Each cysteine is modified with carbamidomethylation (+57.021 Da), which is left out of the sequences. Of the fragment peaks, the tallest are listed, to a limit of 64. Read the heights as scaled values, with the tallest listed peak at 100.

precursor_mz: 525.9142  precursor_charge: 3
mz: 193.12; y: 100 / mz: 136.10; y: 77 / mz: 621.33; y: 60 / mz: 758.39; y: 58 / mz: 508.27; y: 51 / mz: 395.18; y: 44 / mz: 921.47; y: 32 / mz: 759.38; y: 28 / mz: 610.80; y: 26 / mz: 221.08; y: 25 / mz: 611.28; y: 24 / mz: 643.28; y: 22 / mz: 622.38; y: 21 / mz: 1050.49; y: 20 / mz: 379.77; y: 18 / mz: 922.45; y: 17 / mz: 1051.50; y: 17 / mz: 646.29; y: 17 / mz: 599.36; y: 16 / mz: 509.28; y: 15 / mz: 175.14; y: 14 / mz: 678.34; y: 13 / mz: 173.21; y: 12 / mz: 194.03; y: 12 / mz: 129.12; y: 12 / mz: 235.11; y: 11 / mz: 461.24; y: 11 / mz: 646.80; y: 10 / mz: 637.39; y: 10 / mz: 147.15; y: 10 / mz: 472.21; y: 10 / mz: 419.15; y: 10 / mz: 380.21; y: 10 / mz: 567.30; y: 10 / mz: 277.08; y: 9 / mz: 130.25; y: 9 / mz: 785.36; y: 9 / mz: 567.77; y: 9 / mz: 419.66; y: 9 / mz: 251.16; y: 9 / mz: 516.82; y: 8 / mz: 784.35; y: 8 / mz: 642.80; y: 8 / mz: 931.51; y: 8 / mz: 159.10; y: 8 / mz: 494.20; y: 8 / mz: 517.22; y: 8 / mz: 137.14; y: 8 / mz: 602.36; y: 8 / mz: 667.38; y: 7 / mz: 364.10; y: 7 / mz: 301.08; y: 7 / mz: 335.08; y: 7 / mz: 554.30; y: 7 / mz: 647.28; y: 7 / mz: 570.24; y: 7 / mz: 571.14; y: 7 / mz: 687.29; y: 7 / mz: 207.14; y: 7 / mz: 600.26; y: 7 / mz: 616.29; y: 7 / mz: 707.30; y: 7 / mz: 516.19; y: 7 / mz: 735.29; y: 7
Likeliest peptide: GYASM(+15.99)EYHLIGYR
Conf.: confident, 99%
Chemical formula: C71H102N18O21S | Calculated monoisotopic mass: 1574.7188 Da | Mass error: +1.3 ppm | Bonds covered: 10 of 12 | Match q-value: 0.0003 | From protein: Elongation factor 4 (lepA, Q112D2) | Position in protein: 470-482 | Protein's organism: Trichodesmium erythraeum
Matched peaks:
m/z 136.10: Imm-Y
m/z 175.14: y1
m/z 193.12: a2
m/z 221.08: b2
m/z 379.77: y6²⁺
m/z 395.18: y3
m/z 461.24: y7²⁺
m/z 508.27: y4
m/z 509.28: y4+i
m/z 516.82: y8-H2O²⁺
m/z 599.36: y9²⁺
m/z 610.80: b11-H2O²⁺
m/z 621.33: y5
m/z 622.38: y5+i
m/z 643.28: y10²⁺
m/z 678.34: y11²⁺
m/z 758.39: y6
m/z 759.38: y6+i
m/z 921.47: y7
m/z 922.45: y7+i
m/z 1050.49: y8
m/z 1051.50: y8+i

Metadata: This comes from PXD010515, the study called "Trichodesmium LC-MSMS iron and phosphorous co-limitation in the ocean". Sample organism: Trichodesmium erythraeum IMS101. The proteins were cleaved with trypsin. Note that the instrument was Orbitrap Fusion. Fragment tolerance: 0.5 m/z.